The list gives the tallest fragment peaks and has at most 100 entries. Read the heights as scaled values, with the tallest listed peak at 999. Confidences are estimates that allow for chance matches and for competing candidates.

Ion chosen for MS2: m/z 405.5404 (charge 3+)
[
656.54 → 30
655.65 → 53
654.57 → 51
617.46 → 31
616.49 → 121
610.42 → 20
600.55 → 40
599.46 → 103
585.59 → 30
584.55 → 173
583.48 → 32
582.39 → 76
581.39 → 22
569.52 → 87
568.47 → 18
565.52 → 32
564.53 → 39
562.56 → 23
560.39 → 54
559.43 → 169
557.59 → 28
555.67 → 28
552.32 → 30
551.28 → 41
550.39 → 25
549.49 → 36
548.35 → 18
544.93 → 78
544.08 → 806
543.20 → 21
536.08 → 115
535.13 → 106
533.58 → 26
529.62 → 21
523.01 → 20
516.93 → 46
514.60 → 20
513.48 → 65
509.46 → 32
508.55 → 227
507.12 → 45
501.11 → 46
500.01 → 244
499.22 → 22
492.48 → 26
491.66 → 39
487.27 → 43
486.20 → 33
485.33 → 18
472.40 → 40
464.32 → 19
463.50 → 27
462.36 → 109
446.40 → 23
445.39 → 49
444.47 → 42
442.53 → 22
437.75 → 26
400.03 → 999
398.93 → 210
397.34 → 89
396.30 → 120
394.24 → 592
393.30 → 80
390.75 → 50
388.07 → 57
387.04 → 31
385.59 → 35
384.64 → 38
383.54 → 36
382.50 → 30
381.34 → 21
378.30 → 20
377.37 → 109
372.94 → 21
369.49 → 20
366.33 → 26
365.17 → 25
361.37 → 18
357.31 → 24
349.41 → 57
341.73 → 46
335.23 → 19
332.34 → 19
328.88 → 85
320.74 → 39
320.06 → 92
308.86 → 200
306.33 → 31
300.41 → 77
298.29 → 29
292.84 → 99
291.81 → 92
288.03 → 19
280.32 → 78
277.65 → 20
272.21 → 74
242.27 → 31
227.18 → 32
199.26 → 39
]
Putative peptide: KAFDHGPW[Trp->Kynurenin]PR - 0.90
PTMs: oxidation to kynurenine on W8; Molecular formula: C56H79N17O14; Calculated monoisotopic mass: 1213.5992 Da; Mass error: +0.1 ppm; Matched intensity: 40%; Bonds covered: 4 of 9; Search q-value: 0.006; Order taken from the database: F3-H5, P7-R10
Labelled peaks:
- p-18(3+), 400.03
- y_9(2+), 544.08
- y_8(2+), 508.55
- y_5(2+), 308.86
- y_4, 559.43
- y_5, 616.49
- y_6(2+) or b_7(2+), 377.37
- y_3 or b_4, 462.36
- b_5, 599.46
- b_6(2+), 328.88
- y_4 iso1, 560.39
- b_5 iso1, 600.55
- y_5 iso1, 617.46

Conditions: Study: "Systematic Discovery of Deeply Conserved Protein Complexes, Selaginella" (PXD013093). The material is from Selaginella moellendorffii. The sample: run type: fraction series; material: green tissue; extract: native protein extract, size exclusion chromatography; fraction: SEC fraction 20. Proteins were proteolysed with trypsin. The instrument in this experiment was Orbitrap Fusion Lumos. Low-resolution MS/MS; allow 0.5 m/z on fragment masses.